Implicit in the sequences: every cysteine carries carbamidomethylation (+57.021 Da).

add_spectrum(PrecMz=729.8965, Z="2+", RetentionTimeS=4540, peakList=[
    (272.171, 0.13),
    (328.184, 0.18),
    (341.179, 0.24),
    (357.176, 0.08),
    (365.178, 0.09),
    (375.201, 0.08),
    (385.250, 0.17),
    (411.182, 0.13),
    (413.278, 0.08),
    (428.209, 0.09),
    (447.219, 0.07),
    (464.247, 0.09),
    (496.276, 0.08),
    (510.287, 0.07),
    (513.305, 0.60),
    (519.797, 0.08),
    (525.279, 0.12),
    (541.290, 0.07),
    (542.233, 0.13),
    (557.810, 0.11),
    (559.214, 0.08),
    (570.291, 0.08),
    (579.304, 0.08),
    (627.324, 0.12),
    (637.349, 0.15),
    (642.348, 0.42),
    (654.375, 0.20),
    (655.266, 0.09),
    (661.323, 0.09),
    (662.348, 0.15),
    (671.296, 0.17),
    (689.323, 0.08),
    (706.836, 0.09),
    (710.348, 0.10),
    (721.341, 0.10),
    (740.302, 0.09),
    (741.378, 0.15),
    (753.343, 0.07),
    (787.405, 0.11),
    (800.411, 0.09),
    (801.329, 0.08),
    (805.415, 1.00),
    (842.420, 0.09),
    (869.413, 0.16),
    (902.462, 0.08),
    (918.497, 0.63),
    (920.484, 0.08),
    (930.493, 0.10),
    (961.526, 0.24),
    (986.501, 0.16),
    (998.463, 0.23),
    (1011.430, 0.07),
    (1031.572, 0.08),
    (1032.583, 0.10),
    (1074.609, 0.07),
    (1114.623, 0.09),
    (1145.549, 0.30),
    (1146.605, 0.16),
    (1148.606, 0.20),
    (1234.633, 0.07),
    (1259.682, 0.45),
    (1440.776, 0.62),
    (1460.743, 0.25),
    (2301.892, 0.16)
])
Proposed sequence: QALDILYEQLPR
Reliability: almost certain
Modifications: none; Chemical formula: C66H107N17O20; Calculated mass: 1457.7878 Da; Precursor error: -6.4 ppm; Intensity explained: 44%; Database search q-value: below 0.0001; Organism: Bos taurus; Order taken from the database: Q1-A2, P11-R12
Ion assignments:
y6 805.42
y7 918.50
y4 513.31
y10 1259.68
y5 642.35
b6 654.38
y3 385.25
y9 1146.61
b6-NH3 637.35
y2 272.17
b4-NH3 411.18
y6-H2O 787.41
y8 M+1 1032.58
b7-NH3 800.41
b4 428.21
y4-NH3 496.28
y8 1031.57
b5 541.29

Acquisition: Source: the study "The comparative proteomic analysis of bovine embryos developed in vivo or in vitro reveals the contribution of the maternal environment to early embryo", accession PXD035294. Origin (species): Bos taurus. Protein cleavage by trypsin. Analysis was carried out on timsTOF.